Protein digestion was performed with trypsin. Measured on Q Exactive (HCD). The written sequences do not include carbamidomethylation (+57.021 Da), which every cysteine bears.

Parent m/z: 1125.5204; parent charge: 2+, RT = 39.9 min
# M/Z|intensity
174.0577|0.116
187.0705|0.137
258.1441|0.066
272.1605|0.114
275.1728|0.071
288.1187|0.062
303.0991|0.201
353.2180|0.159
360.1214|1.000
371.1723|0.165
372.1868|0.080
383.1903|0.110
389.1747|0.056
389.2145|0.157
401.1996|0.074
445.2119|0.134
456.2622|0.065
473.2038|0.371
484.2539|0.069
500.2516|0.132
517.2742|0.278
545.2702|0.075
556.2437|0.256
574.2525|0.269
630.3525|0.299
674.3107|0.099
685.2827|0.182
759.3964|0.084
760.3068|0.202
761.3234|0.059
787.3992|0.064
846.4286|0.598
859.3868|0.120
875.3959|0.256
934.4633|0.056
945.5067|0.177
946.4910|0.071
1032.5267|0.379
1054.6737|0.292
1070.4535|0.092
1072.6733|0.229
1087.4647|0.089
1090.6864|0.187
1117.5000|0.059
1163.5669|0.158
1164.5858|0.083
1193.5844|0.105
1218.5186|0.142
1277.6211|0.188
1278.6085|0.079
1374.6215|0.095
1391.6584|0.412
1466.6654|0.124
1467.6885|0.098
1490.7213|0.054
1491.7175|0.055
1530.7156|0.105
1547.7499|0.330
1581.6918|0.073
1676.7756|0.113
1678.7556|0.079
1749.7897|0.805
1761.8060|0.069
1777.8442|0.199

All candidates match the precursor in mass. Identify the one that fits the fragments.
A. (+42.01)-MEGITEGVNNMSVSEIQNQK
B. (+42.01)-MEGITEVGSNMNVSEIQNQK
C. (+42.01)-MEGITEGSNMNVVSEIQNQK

Answer: A

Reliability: very high
Explained peaks: 174.06 [b1] | 187.07 [EG internal] | 258.14 [y2-NH3] | 272.16 [GIT internal] | 275.17 [y2] | 288.12 [TEG internal] | 303.10 [b2] | 360.12 [b3] | 372.19 [y3-NH3] | 389.21 [y3] | 401.20 [EGIT internal] | 445.21 [a4] | 473.20 [b4] | 500.25 [y4-NH3] | 517.27 [y4] | 556.24 [b5-H2O] | 574.25 [b5] | 630.35 [y5] | 685.28 [b6-H2O] | 759.40 [y6] | 760.31 [b7] | 846.43 [y7] | 859.39 [b8] | 945.51 [y8] | 1032.53 [y9] | 1070.45 [b10-NH3] | 1087.46 [b10] | 1163.57 [y10] | 1218.52 [b11] | 1277.62 [y11] | 1374.62 [y12-NH3] | 1391.66 [y12] | 1490.72 [y13] | 1491.72 [y13 iso1] | 1530.72 [y14-NH3] | 1547.75 [y14] | 1676.78 [y15] | 1777.84 [y16]